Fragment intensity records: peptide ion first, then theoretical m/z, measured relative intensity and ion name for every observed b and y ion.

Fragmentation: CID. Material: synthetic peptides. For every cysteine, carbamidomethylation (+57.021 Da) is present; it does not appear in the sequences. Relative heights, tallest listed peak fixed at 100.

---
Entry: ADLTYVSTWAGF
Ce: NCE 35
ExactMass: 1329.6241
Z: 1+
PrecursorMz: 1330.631
masses: [581.272, 663.335, 668.304, 750.367, 767.372, 851.415, 930.436, 1031.483, 1037.494, 1108.531, 1144.567, 1165.552, 1259.594]
heights: [4, 17, 13, 5, 13, 23, 12, 1, 51, 100, 3, 34, 3]
assignment: ["y5", "b6", "y6", "b7", "y7", "b8", "y8", "y9", "b9", "b10", "y10", "b11", "y11"]

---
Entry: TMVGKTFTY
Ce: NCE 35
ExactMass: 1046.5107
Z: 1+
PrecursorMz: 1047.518
masses: [332.164, 389.185, 517.280, 618.328, 659.340, 716.361, 765.396, 815.430, 866.444, 946.470]
heights: [8, 7, 39, 57, 13, 50, 72, 42, 100, 2]
assignment: ["b3", "b4", "b5", "b6", "y5", "y6", "b7", "y7", "b8", "y8"]

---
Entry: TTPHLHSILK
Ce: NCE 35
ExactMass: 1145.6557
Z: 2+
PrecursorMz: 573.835
masses: [203.103, 260.197, 373.281, 424.261, 437.214, 444.240, 460.313, 472.787, 500.782, 523.311, 550.298, 597.372, 687.357, 710.456, 774.389, 847.515, 887.473, 944.568, 1000.557]
heights: [1, 4, 1, 4, 2, 1, 3, 100, 3, 2, 3, 4, 1, 5, 1, 3, 3, 8, 3]
assignment: ["b2", "y2", "y3", "y7(2+)", "b4", "b8(2+)", "y4", "y8(2+)", "b9(2+)", "y9(2+)", "b5", "y5", "b6", "y6", "b7", "y7", "b8", "y8", "b9"]

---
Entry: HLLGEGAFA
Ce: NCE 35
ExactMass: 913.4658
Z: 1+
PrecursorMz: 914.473
masses: [364.234, 365.182, 421.256, 494.225, 550.298, 551.246, 607.320, 664.330, 678.357, 777.414, 825.425]
heights: [4, 2, 4, 3, 22, 7, 7, 31, 65, 11, 100]
assignment: ["b3", "y4", "b4", "y5", "b5", "y6", "b6", "y7", "b7", "y8", "b8"]

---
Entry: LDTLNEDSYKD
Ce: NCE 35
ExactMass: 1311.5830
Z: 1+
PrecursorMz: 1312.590
masses: [425.203, 512.235, 557.293, 627.262, 686.336, 756.305, 801.362, 870.348, 888.395, 983.432, 1051.458, 1084.479, 1179.553, 1199.506]
heights: [1, 9, 2, 13, 5, 10, 13, 22, 7, 7, 21, 100, 10, 3]
assignment: ["y3", "y4", "b5", "y5", "b6", "y6", "b7", "y7", "b8", "y8", "b9", "y9", "b10", "y10"]

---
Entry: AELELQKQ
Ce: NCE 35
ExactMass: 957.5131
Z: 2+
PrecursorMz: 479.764
masses: [147.076, 201.087, 275.171, 314.171, 379.724, 403.230, 406.729, 443.214, 444.245, 516.314, 556.298, 645.357, 684.356, 758.441, 812.451]
heights: [21, 59, 43, 23, 54, 35, 5, 34, 12, 58, 28, 58, 50, 100, 57]
assignment: ["y1", "b2", "y2", "b3", "y6(2+)", "y3", "b7(2+)", "b4", "y7(2+)", "y4", "b5", "y5", "b6", "y6", "b7"]